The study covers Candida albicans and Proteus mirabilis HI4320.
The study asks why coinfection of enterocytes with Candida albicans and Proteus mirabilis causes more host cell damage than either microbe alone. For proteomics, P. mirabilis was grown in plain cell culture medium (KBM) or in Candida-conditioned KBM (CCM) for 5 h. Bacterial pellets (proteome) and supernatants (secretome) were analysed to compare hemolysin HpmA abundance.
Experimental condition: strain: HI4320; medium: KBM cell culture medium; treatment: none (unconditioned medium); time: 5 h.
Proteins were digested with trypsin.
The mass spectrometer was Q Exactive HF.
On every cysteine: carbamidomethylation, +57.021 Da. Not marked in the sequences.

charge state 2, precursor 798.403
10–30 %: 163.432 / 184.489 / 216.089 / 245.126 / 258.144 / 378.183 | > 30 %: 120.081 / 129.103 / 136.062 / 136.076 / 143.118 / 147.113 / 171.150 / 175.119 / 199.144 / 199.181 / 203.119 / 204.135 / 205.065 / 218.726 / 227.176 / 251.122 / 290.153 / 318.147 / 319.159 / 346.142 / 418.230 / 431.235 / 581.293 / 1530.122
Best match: LIM(ox)GIADGEVYVDGK (confidence 0.99)
Molecular formula: C70H114N16O24S
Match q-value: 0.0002
Annotated peaks:
  147.11 y1
  204.14 y2
  319.16 y3
  418.23 y4
  581.29 y5
  227.18 b2
  431.24 b4
  129.10 y1-H2O
  199.18 a2
  318.15 int. IM(ox)G
  136.08 imm(Y)